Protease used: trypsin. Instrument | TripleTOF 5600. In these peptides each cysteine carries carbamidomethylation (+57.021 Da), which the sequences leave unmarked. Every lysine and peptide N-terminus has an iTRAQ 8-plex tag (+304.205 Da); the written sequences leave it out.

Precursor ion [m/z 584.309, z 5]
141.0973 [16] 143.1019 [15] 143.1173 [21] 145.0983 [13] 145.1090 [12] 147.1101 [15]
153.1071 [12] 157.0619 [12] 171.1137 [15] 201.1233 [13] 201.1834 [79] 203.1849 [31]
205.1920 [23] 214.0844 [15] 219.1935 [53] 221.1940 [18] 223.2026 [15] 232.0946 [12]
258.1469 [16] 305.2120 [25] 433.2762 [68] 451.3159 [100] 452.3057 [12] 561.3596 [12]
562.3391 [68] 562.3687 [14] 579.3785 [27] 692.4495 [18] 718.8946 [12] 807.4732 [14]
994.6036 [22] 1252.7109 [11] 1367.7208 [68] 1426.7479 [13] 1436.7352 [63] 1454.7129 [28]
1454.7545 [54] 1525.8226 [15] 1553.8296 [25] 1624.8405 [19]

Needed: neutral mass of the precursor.
From (m/z − 1.00728) × 5 we get 2916.509 Da.

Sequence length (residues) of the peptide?
It has 19 residues.

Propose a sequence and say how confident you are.
QKEEEDSVAASSGLADLQK
ID confidence: very high, 99%

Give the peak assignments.
143.1173 -> int. VA-CO, 171.1137 -> int. VA, 305.2120 -> whole tag, 433.2762 -> b1, 451.3159 -> y1, 562.3391 -> b4++, 579.3785 -> y2, 692.4495 -> y3, 807.4732 -> y4, 994.6036 -> b3, 1252.7109 -> b5, 1367.7208 -> b6, 1436.7352 -> b7-H2O, 1454.7545 -> b7, 1525.8226 -> a8, 1553.8296 -> b8, 1624.8405 -> b9

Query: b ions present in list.
b1, b3, b4, b5, b6, b7, b8 and b9.

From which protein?
Calnexin homolog (Ahy_A03g012339, A0A445DT61), residues 418 to 436.

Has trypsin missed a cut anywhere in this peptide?
Total missed: 1 (after K2).

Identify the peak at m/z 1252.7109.
Peak m/z 1252.7109 -> b5: the first 5 residues (QKEEE), charge 1+.